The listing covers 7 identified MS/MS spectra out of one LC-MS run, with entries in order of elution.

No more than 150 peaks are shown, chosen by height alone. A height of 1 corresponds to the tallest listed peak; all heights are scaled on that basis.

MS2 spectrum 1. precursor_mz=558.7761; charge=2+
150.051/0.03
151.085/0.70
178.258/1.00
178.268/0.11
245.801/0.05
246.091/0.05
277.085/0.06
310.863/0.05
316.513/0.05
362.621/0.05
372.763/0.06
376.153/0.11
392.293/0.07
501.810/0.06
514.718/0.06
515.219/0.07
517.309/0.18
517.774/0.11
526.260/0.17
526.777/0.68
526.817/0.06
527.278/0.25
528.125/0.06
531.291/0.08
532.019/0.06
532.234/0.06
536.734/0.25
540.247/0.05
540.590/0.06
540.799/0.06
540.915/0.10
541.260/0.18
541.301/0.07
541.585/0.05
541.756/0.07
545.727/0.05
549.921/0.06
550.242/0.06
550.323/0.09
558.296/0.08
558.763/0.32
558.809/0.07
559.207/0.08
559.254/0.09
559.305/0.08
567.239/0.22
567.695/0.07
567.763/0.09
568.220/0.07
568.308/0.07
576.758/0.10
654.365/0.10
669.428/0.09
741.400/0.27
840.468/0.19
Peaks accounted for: 277.085 (b2), 376.153 (b3), 517.309 (y4), 526.777 (p-CH4SO²⁺), 527.278 (p-CH4SO²⁺ iso1), 654.365 (y5), 741.400 (y6), 840.468 (y7)
Sequence: M(ox)EVSHTQRL
Match confidence: probable
Molecular formula: C45H77N15O16S | Theoretical neutral mass: 1115.5393 Da | Backbone bonds with an ion: 4 of 8 | Species: Homo sapiens | Stretches of unproven order: M1-E2, T6-L9

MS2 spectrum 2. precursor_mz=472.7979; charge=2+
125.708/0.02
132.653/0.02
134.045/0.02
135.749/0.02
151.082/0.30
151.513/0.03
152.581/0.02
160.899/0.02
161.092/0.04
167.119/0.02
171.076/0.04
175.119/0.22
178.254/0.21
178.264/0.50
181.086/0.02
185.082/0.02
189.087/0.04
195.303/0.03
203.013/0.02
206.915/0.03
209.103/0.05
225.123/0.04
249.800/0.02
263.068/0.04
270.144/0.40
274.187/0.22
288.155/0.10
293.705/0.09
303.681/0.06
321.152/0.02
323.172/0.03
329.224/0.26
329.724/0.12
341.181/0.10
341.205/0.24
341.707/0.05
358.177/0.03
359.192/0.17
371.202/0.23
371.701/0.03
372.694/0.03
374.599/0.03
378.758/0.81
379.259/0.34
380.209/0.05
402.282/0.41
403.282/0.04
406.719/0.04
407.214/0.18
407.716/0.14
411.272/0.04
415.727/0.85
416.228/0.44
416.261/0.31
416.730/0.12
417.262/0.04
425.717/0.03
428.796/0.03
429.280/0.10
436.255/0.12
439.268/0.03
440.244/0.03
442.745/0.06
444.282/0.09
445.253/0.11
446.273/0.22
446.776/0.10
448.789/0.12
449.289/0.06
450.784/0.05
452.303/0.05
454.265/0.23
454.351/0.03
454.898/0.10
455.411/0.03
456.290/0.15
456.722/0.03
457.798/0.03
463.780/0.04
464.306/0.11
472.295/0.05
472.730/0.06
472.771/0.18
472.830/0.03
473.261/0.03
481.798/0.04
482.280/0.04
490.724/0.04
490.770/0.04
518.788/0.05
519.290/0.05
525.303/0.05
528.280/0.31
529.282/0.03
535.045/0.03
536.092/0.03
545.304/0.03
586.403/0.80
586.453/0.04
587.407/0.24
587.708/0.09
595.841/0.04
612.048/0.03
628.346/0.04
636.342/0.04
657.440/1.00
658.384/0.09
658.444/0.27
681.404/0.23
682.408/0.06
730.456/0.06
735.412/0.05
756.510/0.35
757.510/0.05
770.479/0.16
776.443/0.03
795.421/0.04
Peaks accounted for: 161.092 (a2), 171.076 (b2-H2O), 175.119 (y1), 189.087 (b2), 270.144 (b3-H2O), 274.187 (y2), 288.155 (b3), 293.705 (y5²⁺), 329.224 (y6²⁺), 329.724 (y6²⁺ iso1), 341.181 (b4-H2O), 359.192 (b4), 378.758 (y7²⁺), 379.259 (y7²⁺ iso1), 402.282 (y3), 403.282 (y3 iso1), 429.280 (y8²⁺), 454.265 (b5-H2O), 456.290 (y4-NH3), 525.303 (b6-H2O), 586.403 (y5), 587.407 (y5 iso1), 657.440 (y6), 658.444 (y6 iso1), 756.510 (y7), 757.510 (y7 iso1), 770.479 (b8)
Sequence: STVALAKVR
Match confidence: confident
Molecular formula: C41H77N13O12 | Theoretical neutral mass: 943.5815 Da | Backbone bonds with an ion: 7 of 8 | Stretches of unproven order: L5-A6

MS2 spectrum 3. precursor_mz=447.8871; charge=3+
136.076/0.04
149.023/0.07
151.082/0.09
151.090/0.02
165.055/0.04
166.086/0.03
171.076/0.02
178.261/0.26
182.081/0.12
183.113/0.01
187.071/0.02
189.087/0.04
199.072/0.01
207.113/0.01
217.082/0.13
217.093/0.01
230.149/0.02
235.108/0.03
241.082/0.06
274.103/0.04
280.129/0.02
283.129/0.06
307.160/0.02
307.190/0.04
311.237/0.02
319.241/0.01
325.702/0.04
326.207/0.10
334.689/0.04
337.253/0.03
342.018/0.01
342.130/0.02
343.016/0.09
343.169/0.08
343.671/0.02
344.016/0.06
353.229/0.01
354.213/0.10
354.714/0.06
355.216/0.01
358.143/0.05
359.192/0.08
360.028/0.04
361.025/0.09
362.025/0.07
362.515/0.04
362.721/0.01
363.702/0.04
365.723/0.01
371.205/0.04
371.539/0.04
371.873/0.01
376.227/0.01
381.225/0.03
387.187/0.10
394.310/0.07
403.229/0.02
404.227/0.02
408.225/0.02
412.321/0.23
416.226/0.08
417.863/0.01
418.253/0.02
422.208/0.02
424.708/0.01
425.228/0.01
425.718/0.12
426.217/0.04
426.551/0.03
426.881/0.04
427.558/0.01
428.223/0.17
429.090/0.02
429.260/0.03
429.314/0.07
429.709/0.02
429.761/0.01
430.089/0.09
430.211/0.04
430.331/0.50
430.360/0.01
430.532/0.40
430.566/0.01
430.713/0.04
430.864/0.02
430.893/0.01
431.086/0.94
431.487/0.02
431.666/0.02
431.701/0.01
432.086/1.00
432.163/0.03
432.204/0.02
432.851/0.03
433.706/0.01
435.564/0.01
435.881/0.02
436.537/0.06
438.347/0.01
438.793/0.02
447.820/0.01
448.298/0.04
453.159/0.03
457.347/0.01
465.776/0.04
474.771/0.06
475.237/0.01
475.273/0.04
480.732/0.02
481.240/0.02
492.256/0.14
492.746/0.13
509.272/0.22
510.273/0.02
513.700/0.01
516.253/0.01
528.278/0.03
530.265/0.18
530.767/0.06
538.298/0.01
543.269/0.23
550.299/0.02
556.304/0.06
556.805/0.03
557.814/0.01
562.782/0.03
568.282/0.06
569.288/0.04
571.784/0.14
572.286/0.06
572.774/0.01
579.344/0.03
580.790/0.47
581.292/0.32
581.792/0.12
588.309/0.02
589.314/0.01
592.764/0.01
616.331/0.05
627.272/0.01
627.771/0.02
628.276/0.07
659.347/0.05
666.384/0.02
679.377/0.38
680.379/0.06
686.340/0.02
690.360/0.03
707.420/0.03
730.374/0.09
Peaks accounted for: 136.076 (imm Y), 182.081 (y1), 283.129 (y2), 343.169 (y5²⁺), 343.671 (y5²⁺ iso1), 381.225 (b3-H2O), 426.551 (p-CH4SO³⁺), 480.732 (b7²⁺), 528.278 (b4), 530.265 (b8²⁺), 530.767 (b8²⁺ iso1), 538.298 (y4), 571.784 (b9-H2O²⁺), 572.286 (b9-H2O²⁺ iso1), 580.790 (b9²⁺), 581.292 (b9²⁺ iso1), 581.792 (b9²⁺ iso2)
Sequence: RELEEM(ox)RVTY
Match confidence: probable
Molecular formula: C56H92N16O20S | Theoretical neutral mass: 1340.6395 Da | Backbone bonds with an ion: 6 of 9 | Species: Homo sapiens | Stretches of unproven order: R1-E4

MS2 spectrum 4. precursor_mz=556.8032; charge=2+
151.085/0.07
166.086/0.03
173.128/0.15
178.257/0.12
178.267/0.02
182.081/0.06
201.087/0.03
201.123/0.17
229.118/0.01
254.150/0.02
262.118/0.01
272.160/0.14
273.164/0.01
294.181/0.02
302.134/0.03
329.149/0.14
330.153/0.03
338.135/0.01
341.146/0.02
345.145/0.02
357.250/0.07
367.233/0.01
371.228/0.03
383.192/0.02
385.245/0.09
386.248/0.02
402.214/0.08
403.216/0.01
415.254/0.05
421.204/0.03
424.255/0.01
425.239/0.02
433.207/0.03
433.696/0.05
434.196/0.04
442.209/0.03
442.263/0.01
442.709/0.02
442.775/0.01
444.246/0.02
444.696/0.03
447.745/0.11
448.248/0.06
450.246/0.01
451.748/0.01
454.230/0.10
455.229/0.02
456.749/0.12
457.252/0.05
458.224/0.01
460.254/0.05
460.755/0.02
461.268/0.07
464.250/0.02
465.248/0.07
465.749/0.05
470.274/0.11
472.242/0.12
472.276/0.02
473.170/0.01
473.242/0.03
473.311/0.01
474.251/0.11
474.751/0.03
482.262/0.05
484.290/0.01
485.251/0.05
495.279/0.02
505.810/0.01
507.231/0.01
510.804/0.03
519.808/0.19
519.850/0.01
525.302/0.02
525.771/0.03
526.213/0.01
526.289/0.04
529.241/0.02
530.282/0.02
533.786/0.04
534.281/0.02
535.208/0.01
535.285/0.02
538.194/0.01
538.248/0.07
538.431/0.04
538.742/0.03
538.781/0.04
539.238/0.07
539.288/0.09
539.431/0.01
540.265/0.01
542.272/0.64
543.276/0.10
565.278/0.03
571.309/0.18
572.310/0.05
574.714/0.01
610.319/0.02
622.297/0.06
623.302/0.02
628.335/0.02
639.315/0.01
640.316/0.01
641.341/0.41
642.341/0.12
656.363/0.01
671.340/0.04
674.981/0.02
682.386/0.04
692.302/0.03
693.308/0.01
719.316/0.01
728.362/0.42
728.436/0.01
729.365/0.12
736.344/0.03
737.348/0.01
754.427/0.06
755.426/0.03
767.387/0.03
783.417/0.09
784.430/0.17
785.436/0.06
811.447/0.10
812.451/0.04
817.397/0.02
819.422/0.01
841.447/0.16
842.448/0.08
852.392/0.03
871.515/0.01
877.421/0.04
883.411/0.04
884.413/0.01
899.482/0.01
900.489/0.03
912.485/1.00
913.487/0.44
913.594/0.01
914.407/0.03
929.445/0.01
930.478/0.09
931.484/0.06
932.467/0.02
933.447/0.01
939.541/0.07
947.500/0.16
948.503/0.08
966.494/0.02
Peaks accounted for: 173.128 (a2), 201.123 (b2), 254.150 (b3-H2O), 272.160 (b3), 273.164 (b3 iso1), 294.181 (y2), 357.250 (a4), 367.233 (b4-H2O), 385.245 (b4), 386.248 (b4 iso1), 424.255 (b5-H2O), 442.263 (b5), 456.749 (y8²⁺), 457.252 (y8²⁺ iso1), 539.288 (b6-H2O), 656.363 (b7), 671.340 (y5), 728.362 (y6), 729.365 (y6 iso1), 819.422 (b8), 841.447 (y7), 842.448 (y7 iso1), 912.485 (y8), 913.487 (y8 iso1), 966.494 (b9)
Sequence: TVAIGDVYFK
Match confidence: confident
Molecular formula: C53H81N11O15 | Theoretical neutral mass: 1111.5914 Da | Backbone bonds with an ion: 7 of 9 | Stretches of unproven order: T1-V2, D6-V7
Likely also present: AETGLVGRYF (2+), giving 166.086 (y1), 201.087 (b2), 302.134 (b3), 329.149 (y2), 472.242 (b5), 485.251 (y3), 542.272 (y4), 571.309 (b6), 628.335 (b7), 641.341 (y5), 754.427 (y6), 784.430 (b8), 811.447 (y7), 947.500 (b9)

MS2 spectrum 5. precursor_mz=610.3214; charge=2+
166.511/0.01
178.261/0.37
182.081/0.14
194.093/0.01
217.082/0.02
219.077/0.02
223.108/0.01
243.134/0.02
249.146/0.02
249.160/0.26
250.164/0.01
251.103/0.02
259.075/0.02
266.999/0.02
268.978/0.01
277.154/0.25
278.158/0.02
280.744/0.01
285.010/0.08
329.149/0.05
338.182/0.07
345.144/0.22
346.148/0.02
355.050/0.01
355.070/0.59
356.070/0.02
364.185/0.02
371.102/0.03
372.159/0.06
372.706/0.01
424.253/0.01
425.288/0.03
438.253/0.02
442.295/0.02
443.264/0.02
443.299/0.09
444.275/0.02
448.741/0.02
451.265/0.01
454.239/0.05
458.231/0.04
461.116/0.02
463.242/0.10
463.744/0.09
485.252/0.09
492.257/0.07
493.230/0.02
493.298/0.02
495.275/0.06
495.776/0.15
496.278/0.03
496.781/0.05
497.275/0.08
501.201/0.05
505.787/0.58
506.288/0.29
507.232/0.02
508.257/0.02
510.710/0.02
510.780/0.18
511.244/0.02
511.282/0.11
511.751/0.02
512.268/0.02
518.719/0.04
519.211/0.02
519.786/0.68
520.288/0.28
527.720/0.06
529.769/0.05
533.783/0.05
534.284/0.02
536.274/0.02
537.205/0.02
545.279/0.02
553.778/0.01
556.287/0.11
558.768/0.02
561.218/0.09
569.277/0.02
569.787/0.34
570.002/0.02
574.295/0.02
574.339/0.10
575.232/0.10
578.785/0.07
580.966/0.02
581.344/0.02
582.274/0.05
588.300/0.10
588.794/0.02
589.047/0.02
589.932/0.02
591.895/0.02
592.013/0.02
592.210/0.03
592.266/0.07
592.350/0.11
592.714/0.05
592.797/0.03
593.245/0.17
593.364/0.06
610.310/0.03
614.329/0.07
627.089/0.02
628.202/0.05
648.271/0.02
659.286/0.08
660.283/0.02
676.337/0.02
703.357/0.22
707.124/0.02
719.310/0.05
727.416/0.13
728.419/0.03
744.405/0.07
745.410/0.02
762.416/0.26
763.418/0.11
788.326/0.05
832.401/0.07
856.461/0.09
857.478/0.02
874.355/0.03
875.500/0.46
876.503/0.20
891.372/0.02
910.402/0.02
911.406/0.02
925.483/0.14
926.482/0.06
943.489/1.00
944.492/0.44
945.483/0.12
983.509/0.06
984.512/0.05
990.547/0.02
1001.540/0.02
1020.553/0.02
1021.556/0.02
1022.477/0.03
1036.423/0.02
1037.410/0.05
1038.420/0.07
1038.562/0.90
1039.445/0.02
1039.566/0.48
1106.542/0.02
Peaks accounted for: 182.081 (y1), 217.082 (internal SE), 223.108 (internal YS-CO), 243.134 (internal EL), 249.160 (a2), 250.164 (a2 iso1), 251.103 (internal YS), 277.154 (b2), 278.158 (b2 iso1), 345.144 (y2), 346.148 (y2 iso1), 364.185 (b3), 372.706 (b6-H2O²⁺), 438.253 (b7²⁺), 458.231 (y3), 463.242 (y7-H2O²⁺), 463.744 (y7-H2O²⁺ iso1), 493.230 (b4), 510.780 (b8-H2O²⁺), 511.282 (b8-H2O²⁺ iso1), 519.786 (b8²⁺), 520.288 (b8²⁺ iso1), 553.778 (y8²⁺), 588.300 (b5-H2O), 614.329 (y4), 727.416 (y5), 728.419 (y5 iso1), 744.405 (b6-H2O), 745.410 (b6-H2O iso1), 762.416 (b6), 763.418 (b6 iso1), 856.461 (y6), 875.500 (b7), 876.503 (b7 iso1), 925.483 (y7-H2O), 926.482 (y7-H2O iso1), 943.489 (y7), 944.492 (y7 iso1), 1020.553 (b8-H2O), 1021.556 (b8-H2O iso1), 1038.562 (b8), 1039.566 (b8 iso1), 1106.542 (y8)
Sequence: LYSELRLYY
Match confidence: confident
Molecular formula: C59H86N12O16 | Theoretical neutral mass: 1218.6285 Da | Backbone bonds with an ion: 8 of 8 | Species: Homo sapiens | Stretches of unproven order: none
Likely also present: QM(ox)LEFAFRY (2+), giving 338.182 (y2), 485.252 (y3), 556.287 (y4), 703.357 (y5), 832.401 (y6), 945.483 (y7)

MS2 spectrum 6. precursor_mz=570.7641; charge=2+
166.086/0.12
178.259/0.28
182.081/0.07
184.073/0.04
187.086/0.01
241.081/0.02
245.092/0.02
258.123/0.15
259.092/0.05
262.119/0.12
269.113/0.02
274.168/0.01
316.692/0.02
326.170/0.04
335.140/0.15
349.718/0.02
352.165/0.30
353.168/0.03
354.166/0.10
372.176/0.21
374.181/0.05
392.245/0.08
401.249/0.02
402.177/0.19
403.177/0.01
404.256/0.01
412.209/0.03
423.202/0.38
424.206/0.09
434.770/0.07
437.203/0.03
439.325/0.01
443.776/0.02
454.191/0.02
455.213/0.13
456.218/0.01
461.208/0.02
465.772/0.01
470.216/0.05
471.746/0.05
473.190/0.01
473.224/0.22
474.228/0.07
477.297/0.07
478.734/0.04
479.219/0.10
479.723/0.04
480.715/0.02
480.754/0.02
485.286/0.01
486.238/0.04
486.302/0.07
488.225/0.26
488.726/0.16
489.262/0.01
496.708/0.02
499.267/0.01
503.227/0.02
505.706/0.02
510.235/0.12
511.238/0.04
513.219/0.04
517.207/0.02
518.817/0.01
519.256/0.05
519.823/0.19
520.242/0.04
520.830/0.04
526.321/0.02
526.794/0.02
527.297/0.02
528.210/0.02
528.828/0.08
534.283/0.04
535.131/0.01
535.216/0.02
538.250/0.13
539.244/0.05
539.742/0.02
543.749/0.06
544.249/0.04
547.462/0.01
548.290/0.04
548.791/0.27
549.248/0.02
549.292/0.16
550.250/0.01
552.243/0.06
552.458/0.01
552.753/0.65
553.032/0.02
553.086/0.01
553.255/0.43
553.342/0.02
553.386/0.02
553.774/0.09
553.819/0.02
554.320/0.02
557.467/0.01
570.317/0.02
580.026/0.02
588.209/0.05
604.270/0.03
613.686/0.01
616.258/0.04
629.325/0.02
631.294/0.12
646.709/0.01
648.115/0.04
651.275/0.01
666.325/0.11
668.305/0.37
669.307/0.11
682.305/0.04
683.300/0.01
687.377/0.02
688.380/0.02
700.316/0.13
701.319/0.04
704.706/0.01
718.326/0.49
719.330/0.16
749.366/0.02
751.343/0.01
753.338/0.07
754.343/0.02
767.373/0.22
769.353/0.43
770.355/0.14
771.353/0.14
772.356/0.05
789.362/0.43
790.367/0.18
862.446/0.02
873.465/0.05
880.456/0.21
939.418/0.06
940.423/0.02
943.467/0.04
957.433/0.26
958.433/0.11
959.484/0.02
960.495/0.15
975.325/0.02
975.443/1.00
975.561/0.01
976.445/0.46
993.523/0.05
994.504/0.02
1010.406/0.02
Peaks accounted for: 166.086 (y1), 241.081 (b2-H2O), 258.123 (internal AW), 259.092 (b2), 352.165 (y2), 353.168 (y2 iso1), 354.166 (b3-H2O), 372.176 (b3), 402.177 (internal GSAW), 403.177 (internal GSAW iso1), 423.202 (y3), 424.206 (y3 iso1), 455.213 (b4-H2O), 456.218 (b4-H2O iso1), 473.224 (b4), 474.228 (b4 iso1), 510.235 (y4), 511.238 (y4 iso1), 549.248 (y5-H2O), 550.250 (y5-H2O iso1), 631.294 (b6), 668.305 (y6), 669.307 (y6 iso1), 700.316 (b7-H2O), 701.319 (b7-H2O iso1), 718.326 (b7), 719.330 (b7 iso1), 751.343 (y7-H2O), 769.353 (y7), 770.355 (y7 iso1), 771.353 (y7 iso2), 772.356 (y7 iso3), 789.362 (b8), 790.367 (b8 iso1), 957.433 (b9-H2O), 958.433 (b9-H2O iso1), 975.443 (b9), 976.445 (b9 iso1)
Sequence: EEITTGSAWF
Match confidence: confident
Molecular formula: C52H73N11O18 | Theoretical neutral mass: 1139.5135 Da | Backbone bonds with an ion: 7 of 9 | Species: Homo sapiens | Stretches of unproven order: T5-G6

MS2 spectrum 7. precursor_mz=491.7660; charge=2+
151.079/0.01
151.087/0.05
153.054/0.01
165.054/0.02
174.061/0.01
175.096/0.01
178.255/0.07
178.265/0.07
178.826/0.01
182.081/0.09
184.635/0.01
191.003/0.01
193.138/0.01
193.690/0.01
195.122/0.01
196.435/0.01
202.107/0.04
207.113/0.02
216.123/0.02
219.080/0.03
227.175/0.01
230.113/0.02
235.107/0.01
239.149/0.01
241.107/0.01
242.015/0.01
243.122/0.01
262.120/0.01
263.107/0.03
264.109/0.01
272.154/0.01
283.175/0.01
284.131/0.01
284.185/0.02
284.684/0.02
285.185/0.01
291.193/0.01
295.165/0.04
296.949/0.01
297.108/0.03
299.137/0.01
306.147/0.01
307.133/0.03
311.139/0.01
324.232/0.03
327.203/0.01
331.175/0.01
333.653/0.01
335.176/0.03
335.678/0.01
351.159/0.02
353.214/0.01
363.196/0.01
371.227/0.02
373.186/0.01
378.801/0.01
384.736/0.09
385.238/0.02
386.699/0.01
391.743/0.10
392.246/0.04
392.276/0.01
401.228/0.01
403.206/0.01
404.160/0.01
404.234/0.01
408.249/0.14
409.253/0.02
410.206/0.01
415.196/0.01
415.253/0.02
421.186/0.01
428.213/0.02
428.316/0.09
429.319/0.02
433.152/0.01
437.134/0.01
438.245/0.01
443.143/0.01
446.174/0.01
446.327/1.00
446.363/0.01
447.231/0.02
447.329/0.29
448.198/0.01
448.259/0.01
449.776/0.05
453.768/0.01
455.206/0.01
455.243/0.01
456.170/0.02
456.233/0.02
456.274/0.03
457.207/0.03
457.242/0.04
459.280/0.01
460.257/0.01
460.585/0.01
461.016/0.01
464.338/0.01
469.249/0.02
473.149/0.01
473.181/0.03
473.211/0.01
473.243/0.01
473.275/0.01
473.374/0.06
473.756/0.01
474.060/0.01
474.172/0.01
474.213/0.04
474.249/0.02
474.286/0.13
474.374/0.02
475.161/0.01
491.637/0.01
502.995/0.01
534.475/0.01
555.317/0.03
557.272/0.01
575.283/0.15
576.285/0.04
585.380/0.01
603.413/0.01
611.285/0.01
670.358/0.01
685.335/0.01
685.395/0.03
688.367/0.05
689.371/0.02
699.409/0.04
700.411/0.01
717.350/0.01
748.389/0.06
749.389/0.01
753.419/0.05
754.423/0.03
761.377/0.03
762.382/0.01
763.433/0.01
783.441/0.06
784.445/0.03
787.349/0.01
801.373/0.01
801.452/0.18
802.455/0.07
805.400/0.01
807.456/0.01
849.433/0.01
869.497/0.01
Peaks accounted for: 182.081 (y1), 230.113 (b3), 295.165 (y2), 408.249 (y3), 409.253 (y3 iso1), 410.206 (b5-H2O), 428.213 (b5), 555.317 (y4), 557.272 (b6-H2O), 575.283 (b6), 576.285 (b6 iso1), 670.358 (b7-H2O), 688.367 (b7), 689.371 (b7 iso1), 753.419 (y6), 754.423 (y6 iso1), 783.441 (b8-H2O), 784.445 (b8-H2O iso1), 801.452 (b8), 802.455 (b8 iso1)
Sequence: AASPTFLLY
Match confidence: confident
Molecular formula: C48H71N9O13 | Theoretical neutral mass: 981.5171 Da | Backbone bonds with an ion: 5 of 8 | Species: Homo sapiens | Stretches of unproven order: A1-S3, P4-T5

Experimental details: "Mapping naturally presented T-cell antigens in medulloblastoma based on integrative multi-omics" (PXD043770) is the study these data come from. The sample derives from Homo sapiens. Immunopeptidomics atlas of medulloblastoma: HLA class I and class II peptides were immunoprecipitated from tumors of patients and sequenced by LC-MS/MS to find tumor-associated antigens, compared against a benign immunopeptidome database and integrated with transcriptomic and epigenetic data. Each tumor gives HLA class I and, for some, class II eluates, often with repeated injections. Sample conditions: material: brain tumor tissue; clinical group: medulloblastoma; extract: HLA class I immunoprecipitation (W6/32). No enzymatic digestion preceded the measurement of these peptides. Acquisition: CID on Orbitrap Fusion Lumos.